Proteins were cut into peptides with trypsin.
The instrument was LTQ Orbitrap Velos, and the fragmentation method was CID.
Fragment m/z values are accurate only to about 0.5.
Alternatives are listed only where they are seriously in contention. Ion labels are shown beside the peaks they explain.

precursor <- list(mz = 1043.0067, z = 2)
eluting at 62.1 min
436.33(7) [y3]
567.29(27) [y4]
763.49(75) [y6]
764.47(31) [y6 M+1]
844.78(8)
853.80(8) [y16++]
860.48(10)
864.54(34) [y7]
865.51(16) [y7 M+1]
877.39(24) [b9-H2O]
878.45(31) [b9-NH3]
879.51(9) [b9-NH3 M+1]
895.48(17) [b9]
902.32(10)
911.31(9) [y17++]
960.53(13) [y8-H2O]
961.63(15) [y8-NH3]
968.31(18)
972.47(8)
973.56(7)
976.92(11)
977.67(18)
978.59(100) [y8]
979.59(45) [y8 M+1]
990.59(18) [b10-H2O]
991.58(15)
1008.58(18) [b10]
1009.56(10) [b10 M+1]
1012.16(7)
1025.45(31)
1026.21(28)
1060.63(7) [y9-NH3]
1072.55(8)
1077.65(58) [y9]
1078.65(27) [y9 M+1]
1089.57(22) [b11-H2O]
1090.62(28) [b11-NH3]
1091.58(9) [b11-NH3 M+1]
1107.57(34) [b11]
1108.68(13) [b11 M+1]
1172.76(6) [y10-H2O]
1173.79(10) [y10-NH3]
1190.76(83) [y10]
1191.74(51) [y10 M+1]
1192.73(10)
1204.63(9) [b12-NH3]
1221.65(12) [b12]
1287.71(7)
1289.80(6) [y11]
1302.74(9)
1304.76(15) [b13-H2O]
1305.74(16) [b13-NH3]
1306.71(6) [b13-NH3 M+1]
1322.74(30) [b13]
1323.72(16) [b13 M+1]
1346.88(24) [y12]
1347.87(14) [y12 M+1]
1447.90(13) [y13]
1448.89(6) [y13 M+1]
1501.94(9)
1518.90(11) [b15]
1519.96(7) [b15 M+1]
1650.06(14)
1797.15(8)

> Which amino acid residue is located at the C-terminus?
The residue is asparagine (N).

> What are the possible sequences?
TYDSGNTGVLVNTPVMFRN
Estimated confidence: 99%
Close rivals: none close

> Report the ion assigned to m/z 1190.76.
The peak at m/z 1190.76 is the ion y10, which here means the last 10 residues (LVNTPVMFRN), charge 1+.

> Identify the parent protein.
(R)-2-hydroxy-4-methylpentanoate CoA-transferase (hadA, Q5U921), residues 340 to 358.